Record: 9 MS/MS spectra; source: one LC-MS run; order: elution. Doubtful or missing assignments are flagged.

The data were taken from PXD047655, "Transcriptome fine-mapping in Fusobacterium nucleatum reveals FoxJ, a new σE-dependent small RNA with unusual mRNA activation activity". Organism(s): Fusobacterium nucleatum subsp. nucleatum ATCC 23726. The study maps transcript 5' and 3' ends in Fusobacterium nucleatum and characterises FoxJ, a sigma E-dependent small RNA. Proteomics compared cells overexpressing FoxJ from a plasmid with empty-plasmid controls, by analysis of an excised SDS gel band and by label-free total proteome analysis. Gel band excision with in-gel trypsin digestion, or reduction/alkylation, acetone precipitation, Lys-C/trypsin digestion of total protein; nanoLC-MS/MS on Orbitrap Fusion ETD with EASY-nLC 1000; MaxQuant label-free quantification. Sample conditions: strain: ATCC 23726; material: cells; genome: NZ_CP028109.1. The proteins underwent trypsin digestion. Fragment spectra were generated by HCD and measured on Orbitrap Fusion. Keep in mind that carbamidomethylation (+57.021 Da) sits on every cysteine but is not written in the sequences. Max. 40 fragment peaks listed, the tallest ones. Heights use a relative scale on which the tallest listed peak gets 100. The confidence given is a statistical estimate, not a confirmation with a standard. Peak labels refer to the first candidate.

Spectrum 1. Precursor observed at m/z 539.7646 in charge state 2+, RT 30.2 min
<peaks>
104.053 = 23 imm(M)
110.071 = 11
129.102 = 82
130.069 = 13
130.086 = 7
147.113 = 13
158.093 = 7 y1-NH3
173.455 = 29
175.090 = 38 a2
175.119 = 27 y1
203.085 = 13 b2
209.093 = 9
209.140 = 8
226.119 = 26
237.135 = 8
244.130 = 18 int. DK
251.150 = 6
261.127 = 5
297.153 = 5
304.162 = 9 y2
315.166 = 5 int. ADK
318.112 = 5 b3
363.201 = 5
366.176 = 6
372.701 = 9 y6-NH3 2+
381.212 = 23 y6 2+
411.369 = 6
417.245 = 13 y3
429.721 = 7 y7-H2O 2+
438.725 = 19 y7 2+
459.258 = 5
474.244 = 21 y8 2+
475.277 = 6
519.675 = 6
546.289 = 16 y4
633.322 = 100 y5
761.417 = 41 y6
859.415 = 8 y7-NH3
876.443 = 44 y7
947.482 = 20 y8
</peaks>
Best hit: MADKSEIER
Match confidence: 0.99
Alternative assignments: none
Modified residues: none; Observed mass: 1077.515 Da

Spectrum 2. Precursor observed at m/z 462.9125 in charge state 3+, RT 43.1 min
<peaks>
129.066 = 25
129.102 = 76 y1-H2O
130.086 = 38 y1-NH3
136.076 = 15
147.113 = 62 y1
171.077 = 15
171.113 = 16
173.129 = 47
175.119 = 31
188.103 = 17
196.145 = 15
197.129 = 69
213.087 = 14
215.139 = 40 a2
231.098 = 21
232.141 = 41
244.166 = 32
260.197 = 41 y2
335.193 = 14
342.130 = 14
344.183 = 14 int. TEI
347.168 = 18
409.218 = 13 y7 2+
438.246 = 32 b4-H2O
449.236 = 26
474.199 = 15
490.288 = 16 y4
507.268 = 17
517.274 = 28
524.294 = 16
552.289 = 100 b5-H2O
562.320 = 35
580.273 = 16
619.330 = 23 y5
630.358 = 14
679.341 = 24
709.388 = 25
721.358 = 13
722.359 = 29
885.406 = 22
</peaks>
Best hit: EIGRNPTETEIK
Match confidence: 0.90
Alternative assignments: none
Modified residues: none; Observed mass: 1385.716 Da

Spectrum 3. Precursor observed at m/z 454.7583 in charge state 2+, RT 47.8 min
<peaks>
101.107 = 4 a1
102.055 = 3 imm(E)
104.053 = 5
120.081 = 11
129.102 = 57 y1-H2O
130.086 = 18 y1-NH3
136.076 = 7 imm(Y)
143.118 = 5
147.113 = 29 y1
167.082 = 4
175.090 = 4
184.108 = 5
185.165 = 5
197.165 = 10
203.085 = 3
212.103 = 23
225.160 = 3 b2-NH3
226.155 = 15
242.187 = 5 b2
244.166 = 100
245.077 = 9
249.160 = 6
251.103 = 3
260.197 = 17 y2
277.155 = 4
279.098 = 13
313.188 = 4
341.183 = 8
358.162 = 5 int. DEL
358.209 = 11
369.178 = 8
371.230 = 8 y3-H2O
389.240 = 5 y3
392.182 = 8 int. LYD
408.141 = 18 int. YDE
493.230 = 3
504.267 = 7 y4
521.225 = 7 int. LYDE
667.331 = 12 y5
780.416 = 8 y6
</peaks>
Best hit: KLYDELK
Match confidence: 0.99
Alternative assignments: none
Modified residues: none; Observed mass: 907.502 Da

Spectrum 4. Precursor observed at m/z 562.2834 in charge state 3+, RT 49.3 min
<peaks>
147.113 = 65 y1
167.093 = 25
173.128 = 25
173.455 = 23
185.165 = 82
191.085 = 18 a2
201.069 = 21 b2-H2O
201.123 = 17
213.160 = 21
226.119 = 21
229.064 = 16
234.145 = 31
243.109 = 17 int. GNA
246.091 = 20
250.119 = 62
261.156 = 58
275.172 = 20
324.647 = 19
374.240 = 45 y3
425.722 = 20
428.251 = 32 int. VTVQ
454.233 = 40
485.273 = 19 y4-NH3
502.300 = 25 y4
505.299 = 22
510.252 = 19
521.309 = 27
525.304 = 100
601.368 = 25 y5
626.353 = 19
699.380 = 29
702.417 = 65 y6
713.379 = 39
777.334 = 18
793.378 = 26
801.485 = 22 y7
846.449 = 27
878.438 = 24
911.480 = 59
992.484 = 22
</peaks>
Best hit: M[Oxidation]AGQHGNATVTVQNLK
Match confidence: 0.90
Alternative assignments: none
Modified residues: oxidation on M1; Observed mass: 1683.828 Da

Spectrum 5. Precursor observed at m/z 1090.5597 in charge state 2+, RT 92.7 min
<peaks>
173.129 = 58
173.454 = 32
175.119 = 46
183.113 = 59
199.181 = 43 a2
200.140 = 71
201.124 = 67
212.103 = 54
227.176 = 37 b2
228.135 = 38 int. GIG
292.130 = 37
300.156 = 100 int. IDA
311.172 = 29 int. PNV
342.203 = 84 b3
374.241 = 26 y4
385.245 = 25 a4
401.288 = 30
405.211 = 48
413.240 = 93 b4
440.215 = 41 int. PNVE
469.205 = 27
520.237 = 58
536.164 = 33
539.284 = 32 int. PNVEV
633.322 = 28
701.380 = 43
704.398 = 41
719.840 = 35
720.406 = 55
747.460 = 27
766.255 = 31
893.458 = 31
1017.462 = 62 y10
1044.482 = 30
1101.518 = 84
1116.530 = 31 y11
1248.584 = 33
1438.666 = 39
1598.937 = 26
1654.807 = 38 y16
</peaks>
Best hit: LIDALPNVEVVGNNNEDGIGK
Match confidence: 0.90
Alternative assignments: none
Modified residues: none; Observed mass: 2179.105 Da

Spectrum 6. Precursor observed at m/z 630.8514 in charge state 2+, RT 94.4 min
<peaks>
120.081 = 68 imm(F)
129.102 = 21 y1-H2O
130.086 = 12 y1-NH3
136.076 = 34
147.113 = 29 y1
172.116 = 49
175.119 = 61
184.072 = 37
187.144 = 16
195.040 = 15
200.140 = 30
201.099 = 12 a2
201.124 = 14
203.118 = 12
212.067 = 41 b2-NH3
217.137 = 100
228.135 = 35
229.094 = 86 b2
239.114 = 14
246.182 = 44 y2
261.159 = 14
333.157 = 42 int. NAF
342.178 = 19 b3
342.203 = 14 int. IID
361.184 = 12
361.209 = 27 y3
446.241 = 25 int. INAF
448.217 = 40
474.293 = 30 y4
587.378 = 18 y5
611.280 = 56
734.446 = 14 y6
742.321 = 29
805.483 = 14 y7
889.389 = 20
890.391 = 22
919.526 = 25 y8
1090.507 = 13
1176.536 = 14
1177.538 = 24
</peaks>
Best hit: NNINAFIIDVK
Match confidence: 0.50
Alternative assignments: NNLNAFIIDVK, 0.50
These differ only by I and L, which have the same mass.
Observed mass: 1259.688 Da
Likely interfering peptide: MINLTHSSIFMYSADR [z=3] - y1 = 175.119 | y3 = 361.184 | y4 = 448.217 | y5 = 611.280 | y6 = 742.321 | y7 = 889.389 | y10 = 1176.536

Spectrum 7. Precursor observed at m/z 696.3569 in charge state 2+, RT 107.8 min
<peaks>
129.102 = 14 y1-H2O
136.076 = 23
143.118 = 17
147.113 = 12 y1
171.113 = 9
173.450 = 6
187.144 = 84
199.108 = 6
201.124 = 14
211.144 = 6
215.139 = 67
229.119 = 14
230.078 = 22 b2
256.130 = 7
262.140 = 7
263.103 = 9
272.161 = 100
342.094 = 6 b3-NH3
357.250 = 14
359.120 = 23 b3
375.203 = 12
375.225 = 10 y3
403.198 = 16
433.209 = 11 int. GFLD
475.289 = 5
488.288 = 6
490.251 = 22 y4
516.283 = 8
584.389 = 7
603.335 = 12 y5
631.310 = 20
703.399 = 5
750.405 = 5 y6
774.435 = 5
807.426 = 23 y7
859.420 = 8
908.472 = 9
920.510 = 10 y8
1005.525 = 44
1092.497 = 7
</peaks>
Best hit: DNEIIGFLDVEK
Match confidence: 0.99
Alternative assignments: none
Modified residues: none; Observed mass: 1390.699 Da
Likely interfering peptide: YGITREEQDAFALDSQLK [z=3] - y4 = 475.289 | y6 = 703.399 | y7 = 774.435 | b9 = 1092.497

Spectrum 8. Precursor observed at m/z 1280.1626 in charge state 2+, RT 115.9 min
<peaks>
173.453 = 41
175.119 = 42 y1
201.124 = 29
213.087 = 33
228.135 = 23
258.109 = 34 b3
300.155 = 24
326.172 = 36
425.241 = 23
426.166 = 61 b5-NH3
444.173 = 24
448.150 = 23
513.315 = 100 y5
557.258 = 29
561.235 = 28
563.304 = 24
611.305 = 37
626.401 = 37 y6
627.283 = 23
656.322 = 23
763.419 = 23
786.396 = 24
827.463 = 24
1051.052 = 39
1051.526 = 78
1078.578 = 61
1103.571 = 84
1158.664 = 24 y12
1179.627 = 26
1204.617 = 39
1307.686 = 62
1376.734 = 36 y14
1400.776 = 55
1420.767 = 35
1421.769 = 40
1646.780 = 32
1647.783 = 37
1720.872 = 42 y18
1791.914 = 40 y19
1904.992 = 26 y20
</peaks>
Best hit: AGEANLVIAGGTESMSGAGFILPGAIR
Match confidence: 0.90
Alternative assignments: none
Modified residues: none; Observed mass: 2558.311 Da

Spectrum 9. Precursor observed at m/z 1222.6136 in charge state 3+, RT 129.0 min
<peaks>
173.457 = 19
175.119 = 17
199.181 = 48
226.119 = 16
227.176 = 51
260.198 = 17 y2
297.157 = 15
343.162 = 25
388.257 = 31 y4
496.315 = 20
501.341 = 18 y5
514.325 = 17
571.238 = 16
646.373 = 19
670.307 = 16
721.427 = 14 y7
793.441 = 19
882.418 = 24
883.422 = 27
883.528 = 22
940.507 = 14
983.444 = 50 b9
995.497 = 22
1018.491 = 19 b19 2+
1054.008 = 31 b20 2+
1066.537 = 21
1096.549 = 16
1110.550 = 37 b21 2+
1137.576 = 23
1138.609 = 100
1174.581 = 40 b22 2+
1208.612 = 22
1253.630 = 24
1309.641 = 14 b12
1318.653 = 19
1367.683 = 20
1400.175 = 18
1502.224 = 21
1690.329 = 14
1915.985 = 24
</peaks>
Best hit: RMAAAYGFDIGRPAETAQEAIQWTYFGYLGAIK
Match confidence: 0.90
Alternative assignments: none
Modified residues: none; Observed mass: 3664.819 Da